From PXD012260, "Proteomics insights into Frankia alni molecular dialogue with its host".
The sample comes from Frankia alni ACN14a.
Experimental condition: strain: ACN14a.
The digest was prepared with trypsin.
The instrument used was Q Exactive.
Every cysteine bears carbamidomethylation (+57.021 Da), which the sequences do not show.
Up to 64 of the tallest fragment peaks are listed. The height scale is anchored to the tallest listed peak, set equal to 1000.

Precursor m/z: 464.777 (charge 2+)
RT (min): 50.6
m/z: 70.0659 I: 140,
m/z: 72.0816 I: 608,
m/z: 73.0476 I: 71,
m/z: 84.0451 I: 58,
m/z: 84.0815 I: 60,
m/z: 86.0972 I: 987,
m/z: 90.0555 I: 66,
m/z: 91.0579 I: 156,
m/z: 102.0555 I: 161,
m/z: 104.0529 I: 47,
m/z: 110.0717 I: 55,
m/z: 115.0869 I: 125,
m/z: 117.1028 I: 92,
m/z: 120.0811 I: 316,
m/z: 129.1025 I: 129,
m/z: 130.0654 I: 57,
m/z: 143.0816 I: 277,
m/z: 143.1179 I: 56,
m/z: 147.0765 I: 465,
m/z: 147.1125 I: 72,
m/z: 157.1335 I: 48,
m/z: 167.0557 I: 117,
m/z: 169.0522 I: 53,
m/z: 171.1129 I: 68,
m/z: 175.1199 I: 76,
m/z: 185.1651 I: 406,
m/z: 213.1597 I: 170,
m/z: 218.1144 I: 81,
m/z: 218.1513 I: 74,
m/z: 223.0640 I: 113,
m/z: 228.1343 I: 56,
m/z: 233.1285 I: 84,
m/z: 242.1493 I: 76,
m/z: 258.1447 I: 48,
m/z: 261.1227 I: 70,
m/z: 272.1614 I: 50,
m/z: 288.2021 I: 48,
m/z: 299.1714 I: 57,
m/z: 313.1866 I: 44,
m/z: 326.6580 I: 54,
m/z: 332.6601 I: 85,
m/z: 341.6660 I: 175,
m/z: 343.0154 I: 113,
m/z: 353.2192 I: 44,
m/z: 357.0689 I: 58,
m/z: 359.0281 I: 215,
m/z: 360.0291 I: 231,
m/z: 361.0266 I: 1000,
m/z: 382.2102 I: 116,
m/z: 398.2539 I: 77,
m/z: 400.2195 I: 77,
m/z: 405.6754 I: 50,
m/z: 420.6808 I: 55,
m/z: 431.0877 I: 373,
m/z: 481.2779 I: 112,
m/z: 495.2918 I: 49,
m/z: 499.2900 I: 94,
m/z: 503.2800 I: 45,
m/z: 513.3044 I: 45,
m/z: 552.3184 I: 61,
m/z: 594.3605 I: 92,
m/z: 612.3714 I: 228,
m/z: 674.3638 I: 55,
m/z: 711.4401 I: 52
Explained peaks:
147.0765 → y2 +AG
218.1144 → y3 +A
213.1597 → b2 +LV
612.3714 → b7
711.4401 → b8 +V
299.1714 → y4-H2O
353.2192 → b4-H2O
594.3605 → b7-H2O
185.1651 → a2
228.1343 → GAV internal
242.1493 → ALG internal
258.1447 → VSA internal
272.1614 → SAL internal
313.1866 → ALGA internal
72.0816 → V immonium
86.0972 → L/I immonium
Call: LVSALGAVAAG
How sure: 90%
Formula: C41H73N11O13
Theoretical neutral mass: 927.5389 Da
Share of listed intensity explained: 37%
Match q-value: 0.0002
From protein: 5'-3' exonuclease (FRAAL3760, Q0RJA9)
Position in protein: 379-389
Protein's organism: Frankia alni
Order not fixed by the main ion series: L1-V2, S3-A7, A10-G11